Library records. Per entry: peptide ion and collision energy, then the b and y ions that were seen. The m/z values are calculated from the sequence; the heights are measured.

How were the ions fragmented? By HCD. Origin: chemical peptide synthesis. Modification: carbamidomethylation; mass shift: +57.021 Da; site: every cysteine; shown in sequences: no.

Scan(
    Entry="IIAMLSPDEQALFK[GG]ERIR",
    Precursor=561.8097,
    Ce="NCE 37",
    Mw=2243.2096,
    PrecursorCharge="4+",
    peaks=[(175.119, 0.22, "y1"), (227.175, 0.32, "b2"), (288.203, 0.07, "y2"), (298.213, 0.30, "b3"), (429.253, 0.16, "b4"), (444.304, 0.07, "y3"), (481.780, 0.20, "y6++"), (538.322, 0.38, "y7++"), (539.290, 0.17, "y12+++"), (573.841, 0.71, "y8++"), (629.369, 0.21, "b6"), (637.870, 0.44, "y9++"), (702.391, 0.71, "y10++"), (759.905, 0.62, "y11++"), (808.431, 1.00, "y12++"), (851.947, 0.55, "y13++"), (908.489, 0.47, "y14++"), (974.009, 0.07, "y15++"), (1009.528, 0.04, "y16++")]
)

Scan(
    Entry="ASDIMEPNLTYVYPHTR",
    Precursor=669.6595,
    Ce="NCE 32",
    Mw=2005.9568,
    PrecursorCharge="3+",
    peaks=[(159.076, 0.20, "b2"), (175.119, 0.10, "y1"), (207.116, 0.02, "y3++"), (255.643, 0.07, "y4++"), (274.103, 0.92, "b3"), (276.167, 0.09, "y2"), (337.174, 0.05, "y5++"), (386.709, 0.02, "y6++"), (387.187, 0.18, "b4"), (413.226, 0.08, "y3"), (468.240, 0.02, "y7++"), (510.278, 1.00, "y4"), (518.228, 0.08, "b5"), (518.764, 0.02, "y8++"), (575.306, 0.03, "y9++"), (632.328, 0.03, "y10++"), (647.271, 0.07, "b6"), (673.342, 0.91, "y5"), (680.854, 0.56, "y11++"), (745.375, 0.03, "y12++"), (772.410, 0.65, "y6"), (810.896, 0.02, "y13++"), (858.366, 0.03, "b8"), (935.473, 0.78, "y7"), (971.450, 0.02, "b9"), (1036.521, 0.69, "y8"), (1072.498, 0.01, "b10"), (1149.605, 0.24, "y9"), (1263.648, 0.09, "y10"), (1360.701, 0.24, "y11"), (1489.743, 0.01, "y12"), (1620.784, 0.01, "y13")]
)

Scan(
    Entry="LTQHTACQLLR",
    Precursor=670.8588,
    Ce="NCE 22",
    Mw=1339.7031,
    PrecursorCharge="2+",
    peaks=[(175.119, 0.48, "y1"), (215.139, 0.15, "b2"), (288.203, 0.14, "y2"), (480.257, 0.39, "b4"), (499.764, 0.83, "y8++"), (563.793, 1.00, "y9++"), (581.304, 0.41, "b5"), (614.317, 0.66, "y10++"), (652.341, 0.67, "b6"), (689.376, 0.36, "y5"), (760.413, 0.63, "y6"), (861.461, 0.97, "y7"), (998.520, 0.58, "y8"), (1053.515, 0.15, "b9"), (1126.579, 0.11, "y9"), (1166.599, 0.20, "b10")]
)

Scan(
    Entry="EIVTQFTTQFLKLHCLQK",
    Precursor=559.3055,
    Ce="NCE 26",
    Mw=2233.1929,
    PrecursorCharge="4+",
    peaks=[(147.113, 0.05, "y1"), (243.134, 0.16, "b2"), (342.202, 0.02, "b3"), (463.766, 0.03, "y7++"), (472.599, 0.06, "y11+++"), (506.282, 0.10, "y12+++"), (520.308, 0.08, "y8++"), (548.286, 0.04, "y4"), (555.304, 0.62, "y13+++"), (571.309, 0.03, "b5"), (593.842, 0.19, "y9++"), (597.991, 0.28, "y14+++"), (631.673, 0.97, "y15+++"), (657.871, 0.18, "y10++"), (664.696, 0.42, "y16+++"), (702.391, 0.02, "y17+++"), (708.395, 0.42, "y11++"), (758.919, 0.39, "y12++"), (798.429, 0.04, "y6"), (832.453, 1.00, "y13++"), (896.482, 0.24, "y14++"), (947.006, 0.06, "y15++")]
)

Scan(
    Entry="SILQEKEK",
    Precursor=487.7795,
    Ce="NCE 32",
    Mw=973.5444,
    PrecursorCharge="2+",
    peaks=[(147.113, 0.07, "y1"), (201.123, 0.39, "b2"), (276.155, 0.05, "y2"), (314.207, 0.04, "b3"), (331.179, 0.01, "y5++"), (387.721, 0.31, "y6++"), (404.250, 0.11, "y3"), (444.263, 0.05, "y7++"), (533.293, 0.21, "y4"), (571.309, 0.01, "b5"), (661.352, 0.31, "y5"), (774.436, 1.00, "y6"), (828.446, 0.03, "b7")]
)